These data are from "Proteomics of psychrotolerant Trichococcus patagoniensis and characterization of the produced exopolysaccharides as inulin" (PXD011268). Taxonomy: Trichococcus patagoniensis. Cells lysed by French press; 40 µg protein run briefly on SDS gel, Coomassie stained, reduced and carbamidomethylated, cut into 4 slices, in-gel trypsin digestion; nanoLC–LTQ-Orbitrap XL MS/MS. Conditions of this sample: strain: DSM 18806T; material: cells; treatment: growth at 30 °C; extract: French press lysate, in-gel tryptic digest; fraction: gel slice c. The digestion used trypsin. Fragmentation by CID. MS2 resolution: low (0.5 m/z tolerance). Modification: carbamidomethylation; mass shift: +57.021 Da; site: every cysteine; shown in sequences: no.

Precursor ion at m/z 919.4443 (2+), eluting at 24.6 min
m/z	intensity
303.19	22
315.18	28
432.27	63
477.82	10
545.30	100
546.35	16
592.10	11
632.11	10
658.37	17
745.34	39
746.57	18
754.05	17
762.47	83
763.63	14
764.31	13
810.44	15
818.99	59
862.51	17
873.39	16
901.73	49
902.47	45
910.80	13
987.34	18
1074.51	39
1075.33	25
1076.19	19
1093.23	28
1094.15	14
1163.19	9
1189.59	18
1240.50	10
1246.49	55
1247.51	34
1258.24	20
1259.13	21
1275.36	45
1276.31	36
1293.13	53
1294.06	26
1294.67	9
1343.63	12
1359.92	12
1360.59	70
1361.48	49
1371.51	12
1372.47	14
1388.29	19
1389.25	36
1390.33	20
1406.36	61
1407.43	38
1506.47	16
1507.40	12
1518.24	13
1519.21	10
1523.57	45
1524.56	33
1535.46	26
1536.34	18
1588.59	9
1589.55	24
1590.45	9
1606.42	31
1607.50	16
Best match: NSIYNGDSNQSIIEAGR
Confidence in the match: confident
Other candidates: n/a
Formula: C75H120N24O30
Precursor error: +7.5 ppm
Intensity explained: 64%
Measured neutral mass: 1836.874 Da
Order taken from the database: G16-R17
Identified fragments: 303.19 = y3, 432.27 = y4, 545.30 = y5, 658.37 = y6, 745.34 = y7, 873.39 = y8, 987.34 = y9, 1074.51 = y10, 1189.59 = y11, 1246.49 = y12, 1360.59 = y13, 1523.57 = y14, 762.47 = y14^2, 818.99 = y15^2, 862.51 = y16^2, 315.18 = b3, 592.10 = b5, 764.31 = b7, 1093.23 = b10, 1406.36 = b13, 1535.46 = b14, 1606.42 = b15, 632.11 = b6-NH3, 1588.59 = b15-H2O, 1589.55 = b15-NH3, 546.35 = y5 isotope, 1094.15 = b10 isotope, 1247.51 = y12 isotope, 1361.48 = y13 isotope, 1407.43 = b13 isotope, 1524.56 = y14 isotope, 1536.34 = b14 isotope, 1590.45 = b15-NH3 isotope, 1607.50 = b15 isotope